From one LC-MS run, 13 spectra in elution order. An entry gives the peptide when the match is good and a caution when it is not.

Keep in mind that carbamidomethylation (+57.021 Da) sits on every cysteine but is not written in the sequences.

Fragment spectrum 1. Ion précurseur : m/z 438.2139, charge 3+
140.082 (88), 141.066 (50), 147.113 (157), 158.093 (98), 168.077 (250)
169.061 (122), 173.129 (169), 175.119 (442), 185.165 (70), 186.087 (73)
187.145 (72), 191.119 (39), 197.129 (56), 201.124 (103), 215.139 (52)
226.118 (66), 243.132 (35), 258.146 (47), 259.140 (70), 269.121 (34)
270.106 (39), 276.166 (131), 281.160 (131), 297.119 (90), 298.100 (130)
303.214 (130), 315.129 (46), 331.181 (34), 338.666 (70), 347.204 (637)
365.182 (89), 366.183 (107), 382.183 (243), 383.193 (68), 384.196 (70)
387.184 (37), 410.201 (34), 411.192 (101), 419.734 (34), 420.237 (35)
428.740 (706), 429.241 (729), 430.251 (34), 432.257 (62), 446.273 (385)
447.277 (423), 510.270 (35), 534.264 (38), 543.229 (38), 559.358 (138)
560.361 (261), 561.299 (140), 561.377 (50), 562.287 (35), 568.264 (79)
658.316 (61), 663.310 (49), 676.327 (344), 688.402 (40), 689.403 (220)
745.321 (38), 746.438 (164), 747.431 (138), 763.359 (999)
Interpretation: LPQQDFHDNAK [55%]
Annotation: 147.113 (y1) | 201.124 (y2-NH3) | 366.183 (y6++) | 543.229 (y9-NH3++)
Apparently also in the isolation window: QGELVATR (2+), giving 175.119 (y1) | 186.087 (b2) | 276.166 (y2) | 315.129 (b3) | 347.204 (y3) | 446.273 (y4) | 559.358 (y5) | 688.402 (y6)

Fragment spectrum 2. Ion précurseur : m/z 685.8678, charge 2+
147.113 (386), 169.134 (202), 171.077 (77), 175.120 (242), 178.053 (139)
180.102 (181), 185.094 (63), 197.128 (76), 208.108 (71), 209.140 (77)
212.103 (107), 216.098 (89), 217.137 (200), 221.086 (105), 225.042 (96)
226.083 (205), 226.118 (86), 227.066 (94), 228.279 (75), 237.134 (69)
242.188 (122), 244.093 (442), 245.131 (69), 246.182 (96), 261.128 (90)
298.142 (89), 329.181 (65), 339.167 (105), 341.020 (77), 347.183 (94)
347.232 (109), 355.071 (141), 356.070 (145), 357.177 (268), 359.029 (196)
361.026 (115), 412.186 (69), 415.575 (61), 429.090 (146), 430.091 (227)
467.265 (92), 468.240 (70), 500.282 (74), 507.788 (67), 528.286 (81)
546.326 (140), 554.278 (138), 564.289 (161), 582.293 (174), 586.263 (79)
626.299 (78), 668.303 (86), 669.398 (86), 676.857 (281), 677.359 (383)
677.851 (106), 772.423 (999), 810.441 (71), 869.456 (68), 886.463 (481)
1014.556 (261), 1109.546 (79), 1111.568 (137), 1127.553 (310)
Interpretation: QDIKNPEAGATVK [99%]
Explained intensity: 53% | Residues whose order the peaks leave open: Q1-D2, P6-E7, A8-A10
Annotation: 147.113 (y1) | 212.103 (int NP) | 216.098 (a2) | 226.083 (b2-H2O) | 227.066 (b2-NH3) | 242.188 (int IK) | 244.093 (b2) | 246.182 (y2) | 298.142 (int PEA) | 329.181 (a3) | 339.167 (b3-H2O) | 347.232 (y3) | 357.177 (b3) | 412.186 (int NPEA) | 467.265 (b4-H2O) | 507.788 (y10++) | 546.326 (y6) | 554.278 (b11-H2O++) | 582.293 (b5-NH3) | 676.857 (prec-H2O++) | 677.359 (prec-NH3++) | 772.423 (y8) | 886.463 (y9) | 1014.556 (y10)

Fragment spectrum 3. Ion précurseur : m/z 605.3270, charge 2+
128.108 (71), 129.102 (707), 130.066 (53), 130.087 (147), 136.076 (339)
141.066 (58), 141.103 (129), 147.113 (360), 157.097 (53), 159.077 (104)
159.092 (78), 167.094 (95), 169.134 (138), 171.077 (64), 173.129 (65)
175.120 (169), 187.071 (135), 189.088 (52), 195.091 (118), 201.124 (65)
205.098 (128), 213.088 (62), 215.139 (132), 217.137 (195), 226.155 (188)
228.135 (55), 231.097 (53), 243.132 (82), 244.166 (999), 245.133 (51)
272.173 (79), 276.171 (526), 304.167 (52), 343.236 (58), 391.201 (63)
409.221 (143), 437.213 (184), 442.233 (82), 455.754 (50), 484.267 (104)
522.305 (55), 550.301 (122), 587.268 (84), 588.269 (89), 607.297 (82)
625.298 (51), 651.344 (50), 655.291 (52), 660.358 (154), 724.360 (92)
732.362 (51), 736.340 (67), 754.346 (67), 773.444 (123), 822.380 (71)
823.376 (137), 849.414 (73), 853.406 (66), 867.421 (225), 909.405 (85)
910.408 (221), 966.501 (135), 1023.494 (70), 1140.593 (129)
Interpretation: LEGHITSEVPK [99%]
Explained intensity: 47% | Residues whose order the peaks leave open: L1-E2, S7-E8
Annotation: 129.102 (y1-H2O) | 130.087 (y1-NH3) | 147.113 (y1) | 215.139 (a2) | 226.155 (y2-H2O) | 243.132 (b2) | 244.166 (y2) | 343.236 (y3) | 409.221 (a4) | 437.213 (b4) | 455.754 (y8++) | 484.267 (y9++) | 522.305 (a5) | 550.301 (b5) | 651.344 (b6) | 660.358 (y6) | 773.444 (y7) | 849.414 (b8-H2O) | 867.421 (b8) | 966.501 (b9)

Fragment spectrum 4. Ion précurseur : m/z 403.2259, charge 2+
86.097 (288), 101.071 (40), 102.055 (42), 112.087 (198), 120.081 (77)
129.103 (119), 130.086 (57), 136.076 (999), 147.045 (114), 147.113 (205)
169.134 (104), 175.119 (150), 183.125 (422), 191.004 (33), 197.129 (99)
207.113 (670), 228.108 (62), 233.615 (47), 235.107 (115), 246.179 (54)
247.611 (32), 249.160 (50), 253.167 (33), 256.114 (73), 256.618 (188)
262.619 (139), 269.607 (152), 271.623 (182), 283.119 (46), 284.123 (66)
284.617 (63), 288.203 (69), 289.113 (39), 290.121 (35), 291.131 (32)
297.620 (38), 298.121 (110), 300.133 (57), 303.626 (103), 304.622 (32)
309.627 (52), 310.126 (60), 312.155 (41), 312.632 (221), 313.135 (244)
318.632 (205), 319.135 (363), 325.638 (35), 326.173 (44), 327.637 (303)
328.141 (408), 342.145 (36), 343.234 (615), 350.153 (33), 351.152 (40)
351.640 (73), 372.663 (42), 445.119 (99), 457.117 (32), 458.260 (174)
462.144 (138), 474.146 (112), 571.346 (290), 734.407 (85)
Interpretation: AYIDPVK [99%]
Explained intensity: 41% | Residues whose order the peaks leave open: none
Annotation: 86.097 (imm. L/I) | 129.103 (y1-H2O) | 130.086 (y1-NH3) | 136.076 (imm. Y) | 147.113 (y1) | 207.113 (a2) | 235.107 (b2) | 246.179 (y2) | 312.155 (int DPV) | 326.173 (int IDP) | 343.234 (y3) | 458.260 (y4) | 571.346 (y5) | 734.407 (y6)

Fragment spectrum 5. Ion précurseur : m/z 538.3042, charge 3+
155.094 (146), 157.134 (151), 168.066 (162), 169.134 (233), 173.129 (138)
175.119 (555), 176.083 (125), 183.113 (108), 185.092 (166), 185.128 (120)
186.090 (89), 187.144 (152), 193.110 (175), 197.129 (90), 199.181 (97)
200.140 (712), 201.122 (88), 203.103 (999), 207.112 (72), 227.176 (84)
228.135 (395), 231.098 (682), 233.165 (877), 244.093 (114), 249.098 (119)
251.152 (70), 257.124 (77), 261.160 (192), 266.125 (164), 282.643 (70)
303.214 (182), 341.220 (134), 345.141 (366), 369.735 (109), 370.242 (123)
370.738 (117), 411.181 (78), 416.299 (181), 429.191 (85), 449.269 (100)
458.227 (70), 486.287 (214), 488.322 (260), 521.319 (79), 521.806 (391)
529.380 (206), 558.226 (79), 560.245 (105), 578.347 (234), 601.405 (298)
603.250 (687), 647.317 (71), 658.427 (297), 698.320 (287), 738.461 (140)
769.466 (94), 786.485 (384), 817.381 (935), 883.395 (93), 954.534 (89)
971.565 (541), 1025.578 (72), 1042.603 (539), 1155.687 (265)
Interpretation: TENILAGQQELIKR [99%]
Explained intensity: 55% | Residues whose order the peaks leave open: T1-E2, G7-Q8
Annotation: 157.134 (int LA-CO) | 175.119 (y1) | 185.128 (int LA) | 186.090 (int GQ) | 199.181 (int IL-CO) | 200.140 (y3-NH3++) | 203.103 (a2) | 227.176 (int IL) | 228.135 (int NI) | 231.098 (b2) | 244.093 (int EN) | 257.124 (int QQ) | 303.214 (y2) | 341.220 (int NIL) | 345.141 (b3) | 416.299 (y3) | 458.227 (b4) | 486.287 (y8++) | 521.806 (y9++) | 529.380 (y4) | 578.347 (y10++) | 658.427 (y5) | 769.466 (y6-NH3) | 786.485 (y6) | 954.534 (y8-NH3) | 971.565 (y8) | 1025.578 (y9-NH3) | 1042.603 (y9) | 1155.687 (y10)

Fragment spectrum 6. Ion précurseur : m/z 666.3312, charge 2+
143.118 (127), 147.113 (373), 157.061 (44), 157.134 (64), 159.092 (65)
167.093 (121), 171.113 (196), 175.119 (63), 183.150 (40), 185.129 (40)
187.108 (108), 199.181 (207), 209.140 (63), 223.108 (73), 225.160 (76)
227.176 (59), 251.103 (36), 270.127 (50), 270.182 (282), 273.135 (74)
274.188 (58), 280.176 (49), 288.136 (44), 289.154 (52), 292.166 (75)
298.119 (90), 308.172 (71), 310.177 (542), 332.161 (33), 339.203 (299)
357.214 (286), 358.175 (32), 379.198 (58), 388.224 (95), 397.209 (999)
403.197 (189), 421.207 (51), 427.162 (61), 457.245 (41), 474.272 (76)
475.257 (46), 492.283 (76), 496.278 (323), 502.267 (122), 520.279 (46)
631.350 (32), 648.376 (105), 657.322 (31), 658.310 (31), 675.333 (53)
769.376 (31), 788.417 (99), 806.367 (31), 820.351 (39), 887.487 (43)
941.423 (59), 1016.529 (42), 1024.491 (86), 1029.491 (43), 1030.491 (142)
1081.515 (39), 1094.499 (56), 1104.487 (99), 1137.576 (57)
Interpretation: EWEVIQEEAAK [90%]
Explained intensity: 13% | Residues whose order the peaks leave open: E1-W2, Q6-A10
Annotation: 147.113 (y1) | 159.092 (imm. W) | 288.136 (a2) | 298.119 (b2-H2O) | 427.162 (b3-H2O) | 657.322 (b5) | 658.310 (y6-NH3) | 675.333 (y6) | 788.417 (y7) | 887.487 (y8) | 1016.529 (y9)

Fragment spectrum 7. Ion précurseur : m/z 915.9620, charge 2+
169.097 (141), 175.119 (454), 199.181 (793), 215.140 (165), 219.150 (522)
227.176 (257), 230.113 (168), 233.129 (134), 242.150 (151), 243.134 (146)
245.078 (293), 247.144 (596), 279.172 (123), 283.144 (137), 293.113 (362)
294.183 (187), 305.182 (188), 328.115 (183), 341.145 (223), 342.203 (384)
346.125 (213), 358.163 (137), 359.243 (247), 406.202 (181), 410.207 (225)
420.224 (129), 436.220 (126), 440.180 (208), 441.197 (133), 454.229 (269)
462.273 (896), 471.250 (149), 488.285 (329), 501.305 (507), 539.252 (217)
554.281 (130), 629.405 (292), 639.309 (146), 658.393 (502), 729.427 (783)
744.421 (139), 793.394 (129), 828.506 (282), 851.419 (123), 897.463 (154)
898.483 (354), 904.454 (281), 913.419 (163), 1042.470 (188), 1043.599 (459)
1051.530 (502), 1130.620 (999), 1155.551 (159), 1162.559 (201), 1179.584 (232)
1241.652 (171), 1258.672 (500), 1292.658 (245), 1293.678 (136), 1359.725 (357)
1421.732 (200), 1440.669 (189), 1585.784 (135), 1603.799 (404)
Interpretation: VFYELQFCDKPVGTK [99%]
Explained intensity: 25% | Residues whose order the peaks leave open: V1-F2, P11-V12, G13-K15
Annotation: 219.150 (a2) | 247.144 (b2) | 305.182 (y3) | 410.207 (b3) | 440.180 (int FYE) | 501.305 (y5) | 539.252 (b4) | 629.405 (y6) | 744.421 (y7) | 904.454 (y8) | 1051.530 (y9) | 1162.559 (y10-NH3) | 1179.584 (y10) | 1292.658 (y11) | 1421.732 (y12)

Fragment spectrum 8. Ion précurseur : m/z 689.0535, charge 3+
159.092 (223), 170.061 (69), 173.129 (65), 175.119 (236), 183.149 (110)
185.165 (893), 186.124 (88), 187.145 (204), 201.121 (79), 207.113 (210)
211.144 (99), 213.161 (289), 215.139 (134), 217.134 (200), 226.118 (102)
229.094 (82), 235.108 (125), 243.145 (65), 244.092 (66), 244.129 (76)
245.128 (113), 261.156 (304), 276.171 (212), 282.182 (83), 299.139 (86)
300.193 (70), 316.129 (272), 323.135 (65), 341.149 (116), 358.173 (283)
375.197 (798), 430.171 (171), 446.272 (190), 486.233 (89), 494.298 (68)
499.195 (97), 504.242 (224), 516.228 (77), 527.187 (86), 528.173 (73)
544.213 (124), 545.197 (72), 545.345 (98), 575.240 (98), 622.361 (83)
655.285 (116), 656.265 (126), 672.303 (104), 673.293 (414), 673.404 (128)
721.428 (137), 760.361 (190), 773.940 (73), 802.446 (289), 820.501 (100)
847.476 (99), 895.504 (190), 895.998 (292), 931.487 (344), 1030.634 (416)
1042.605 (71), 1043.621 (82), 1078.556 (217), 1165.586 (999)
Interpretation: FKPFSNEGKPLVVQFTVK [90%]
Explained intensity: 13% | Residues whose order the peaks leave open: F1-K2, P3-K9, P10-L11, F15-K18
Annotation: 276.171 (b2) | 494.298 (y4) | 622.361 (y5) | 721.428 (y6) | 820.501 (y7) | 895.504 (y16++) | 895.998 (y16++ isotope) | 1030.634 (y9)
Apparently also in the isolation window: VISFEEQVASIR (2+), giving 175.119 (y1) | 213.161 (b2) | 300.193 (b3) | 446.272 (y4) | 545.345 (y5) | 673.404 (y6) | 802.446 (y7) | 931.487 (y8) | 1078.556 (y9) | 1165.586 (y10)

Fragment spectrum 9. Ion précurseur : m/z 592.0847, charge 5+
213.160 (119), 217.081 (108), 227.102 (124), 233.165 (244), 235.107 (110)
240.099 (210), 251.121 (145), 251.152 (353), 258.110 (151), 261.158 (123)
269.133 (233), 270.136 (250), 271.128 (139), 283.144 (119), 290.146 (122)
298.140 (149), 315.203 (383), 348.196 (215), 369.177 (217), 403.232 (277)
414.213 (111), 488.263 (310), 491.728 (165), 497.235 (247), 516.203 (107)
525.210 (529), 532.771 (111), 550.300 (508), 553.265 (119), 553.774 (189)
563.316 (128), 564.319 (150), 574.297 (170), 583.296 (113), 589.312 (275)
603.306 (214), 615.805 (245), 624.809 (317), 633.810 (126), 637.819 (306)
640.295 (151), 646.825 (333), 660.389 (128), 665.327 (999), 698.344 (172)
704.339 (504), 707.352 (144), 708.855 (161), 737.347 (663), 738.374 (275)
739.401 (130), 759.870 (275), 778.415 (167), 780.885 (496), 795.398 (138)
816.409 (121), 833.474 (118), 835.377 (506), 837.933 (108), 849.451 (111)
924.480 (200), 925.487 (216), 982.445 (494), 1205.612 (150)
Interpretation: LHYIGHSQGATTFFALMSEQPSYNEK [99%]
Explained intensity: 28% | Residues whose order the peaks leave open: L1-H2, I4-S7, Q8-G9, L16-Q20, Y23-K26
Annotation: 251.152 (b2) | 270.136 (b7+++) | 369.177 (y6++) | 414.213 (b3) | 532.771 (b10++) | 553.265 (y4) | 574.297 (b11-H2O++) | 583.296 (b11++) | 624.809 (b12-H2O++) | 633.810 (b12++) | 640.295 (y5) | 698.344 (b13-H2O++) | 707.352 (b13++) | 737.347 (y6) | 780.885 (b14++) | 816.409 (b15++) | 982.445 (y17++)

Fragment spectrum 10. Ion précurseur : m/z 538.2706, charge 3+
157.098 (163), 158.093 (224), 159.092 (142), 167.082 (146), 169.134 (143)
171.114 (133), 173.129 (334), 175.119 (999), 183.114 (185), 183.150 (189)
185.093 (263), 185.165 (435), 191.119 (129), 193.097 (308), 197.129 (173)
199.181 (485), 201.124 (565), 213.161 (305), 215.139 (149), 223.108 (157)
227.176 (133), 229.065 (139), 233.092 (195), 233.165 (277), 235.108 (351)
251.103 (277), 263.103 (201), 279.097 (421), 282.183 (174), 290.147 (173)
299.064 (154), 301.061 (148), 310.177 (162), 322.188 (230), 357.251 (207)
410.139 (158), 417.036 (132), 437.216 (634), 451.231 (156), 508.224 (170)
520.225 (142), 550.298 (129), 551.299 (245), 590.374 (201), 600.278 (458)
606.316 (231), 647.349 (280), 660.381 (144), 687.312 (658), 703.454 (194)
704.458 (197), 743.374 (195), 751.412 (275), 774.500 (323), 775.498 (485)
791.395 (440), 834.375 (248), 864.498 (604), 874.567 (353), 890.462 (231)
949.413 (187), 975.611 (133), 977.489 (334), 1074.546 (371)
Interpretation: YDFIPSVGQHFFR [99%]
Explained intensity: 22% | Residues whose order the peaks leave open: Y1-D2, F3-I4, G8-Q9, H10-F11
Annotation: 158.093 (y1-NH3) | 175.119 (y1) | 251.103 (a2) | 279.097 (b2) | 322.188 (y2) | 606.316 (y4) | 791.395 (y6) | 890.462 (y7) | 977.489 (y8) | 1074.546 (y9)

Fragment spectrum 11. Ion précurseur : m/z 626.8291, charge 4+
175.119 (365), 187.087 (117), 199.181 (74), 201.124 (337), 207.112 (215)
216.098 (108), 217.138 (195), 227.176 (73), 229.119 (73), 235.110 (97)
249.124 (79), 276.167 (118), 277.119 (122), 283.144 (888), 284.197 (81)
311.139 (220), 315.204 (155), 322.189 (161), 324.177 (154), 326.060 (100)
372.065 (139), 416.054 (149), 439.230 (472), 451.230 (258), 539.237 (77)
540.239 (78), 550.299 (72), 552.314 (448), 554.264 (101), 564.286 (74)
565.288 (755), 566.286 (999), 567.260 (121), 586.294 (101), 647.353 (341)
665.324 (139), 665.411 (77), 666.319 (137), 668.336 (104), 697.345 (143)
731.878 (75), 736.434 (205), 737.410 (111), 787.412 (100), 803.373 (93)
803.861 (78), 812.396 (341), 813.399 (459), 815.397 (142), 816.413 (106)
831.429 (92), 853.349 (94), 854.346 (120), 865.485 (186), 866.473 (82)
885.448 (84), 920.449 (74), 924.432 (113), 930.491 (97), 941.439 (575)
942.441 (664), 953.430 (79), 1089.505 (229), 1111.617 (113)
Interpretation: FSQESLKPNPHQFVEALLYTR [99%]
Explained intensity: 20% | Residues whose order the peaks leave open: F1-S2, Q3-N9, P10-Q12, F13-V14
Annotation: 175.119 (y1) | 207.112 (a2) | 235.110 (b2) | 276.167 (y2) | 439.230 (y3) | 552.314 (y4) | 665.411 (y5) | 697.345 (b12++) | 736.434 (y6) | 737.410 (y12++) | 865.485 (y7) | 920.449 (b16++) | 1111.617 (y9)

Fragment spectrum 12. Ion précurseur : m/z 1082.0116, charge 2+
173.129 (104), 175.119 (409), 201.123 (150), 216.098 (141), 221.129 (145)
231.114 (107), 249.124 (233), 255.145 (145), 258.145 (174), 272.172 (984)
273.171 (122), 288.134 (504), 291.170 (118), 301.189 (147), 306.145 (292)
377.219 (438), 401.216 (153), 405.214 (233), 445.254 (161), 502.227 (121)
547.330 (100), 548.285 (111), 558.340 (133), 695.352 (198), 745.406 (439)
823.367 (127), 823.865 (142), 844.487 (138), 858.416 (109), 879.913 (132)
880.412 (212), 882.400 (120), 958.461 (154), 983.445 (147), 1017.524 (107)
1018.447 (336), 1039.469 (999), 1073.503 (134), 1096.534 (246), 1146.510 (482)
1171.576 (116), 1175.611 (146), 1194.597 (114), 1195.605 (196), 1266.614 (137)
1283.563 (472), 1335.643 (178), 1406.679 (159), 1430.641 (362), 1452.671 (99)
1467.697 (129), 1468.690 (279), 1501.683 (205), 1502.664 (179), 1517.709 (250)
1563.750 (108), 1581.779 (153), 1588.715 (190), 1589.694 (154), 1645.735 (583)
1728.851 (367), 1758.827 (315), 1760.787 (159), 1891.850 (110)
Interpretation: FTGVLGSAFHQCYFFEPR [99%]
Explained intensity: 59% | Residues whose order the peaks leave open: F1-T2
Annotation: 175.119 (y1) | 216.098 (int GSA) | 221.129 (a2) | 231.114 (b2-H2O) | 249.124 (b2) | 255.145 (y2-NH3) | 258.145 (int TGV) | 272.172 (y2) | 288.134 (b3-H2O) | 306.145 (b3) | 377.219 (a4) | 401.216 (y3) | 405.214 (b4) | 548.285 (y4) | 695.352 (y5) | 823.367 (y13++) | 823.865 (y13++ isotope) | 858.416 (y6) | 879.913 (y14++) | 880.412 (y14++ isotope) | 1017.524 (b10) | 1018.447 (y7) | 1073.503 (prec-NH3++) | 1146.510 (y8) | 1283.563 (y9) | 1430.641 (y10) | 1468.690 (b13) | 1501.683 (y11) | 1588.715 (y12) | 1645.735 (y13) | 1758.827 (y14) | 1891.850 (b16)

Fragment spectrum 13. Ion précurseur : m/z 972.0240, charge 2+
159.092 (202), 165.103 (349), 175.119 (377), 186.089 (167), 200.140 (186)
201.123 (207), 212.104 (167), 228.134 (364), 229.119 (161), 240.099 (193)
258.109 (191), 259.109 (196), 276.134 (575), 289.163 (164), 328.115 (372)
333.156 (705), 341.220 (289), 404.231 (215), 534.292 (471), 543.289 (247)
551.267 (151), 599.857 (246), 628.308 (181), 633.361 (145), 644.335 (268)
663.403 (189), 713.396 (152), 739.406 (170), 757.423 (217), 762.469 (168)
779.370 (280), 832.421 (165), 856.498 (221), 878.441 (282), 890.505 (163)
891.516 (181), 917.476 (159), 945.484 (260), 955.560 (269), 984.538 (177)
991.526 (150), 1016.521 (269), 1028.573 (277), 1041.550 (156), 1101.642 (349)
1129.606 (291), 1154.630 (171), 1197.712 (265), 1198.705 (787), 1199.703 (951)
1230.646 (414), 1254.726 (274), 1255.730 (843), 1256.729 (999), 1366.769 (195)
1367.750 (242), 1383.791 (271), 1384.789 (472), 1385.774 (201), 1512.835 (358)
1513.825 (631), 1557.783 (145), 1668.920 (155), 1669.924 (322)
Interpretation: FQGVEQGPPIEVFLLNR [90%]
Explained intensity: 15% | Residues whose order the peaks leave open: F1-Q2, V4-Q6, P8-I10, E11-L15
Annotation: 175.119 (y1) | 259.109 (b2-NH3) | 276.134 (b2) | 289.163 (y2) | 333.156 (b3) | 890.505 (y7) | 891.516 (y7 isotope) | 1197.712 (y10) | 1254.726 (y11)

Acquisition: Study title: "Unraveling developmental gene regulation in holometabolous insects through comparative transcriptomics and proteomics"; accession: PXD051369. The origin of the sample is Bombyx mori. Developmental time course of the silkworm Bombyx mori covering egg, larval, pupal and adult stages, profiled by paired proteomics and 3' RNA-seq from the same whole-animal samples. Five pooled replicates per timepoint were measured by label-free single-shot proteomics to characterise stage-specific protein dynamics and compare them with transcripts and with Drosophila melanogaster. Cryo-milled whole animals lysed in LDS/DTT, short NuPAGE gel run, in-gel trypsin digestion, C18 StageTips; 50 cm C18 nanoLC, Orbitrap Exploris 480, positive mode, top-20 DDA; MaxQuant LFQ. Conditions of this sample: material: whole animal; time: egg, freshly laid (white); stage: egg. Digestion protease: trypsin. Fragment spectra were generated by HCD and measured on Orbitrap Exploris 480.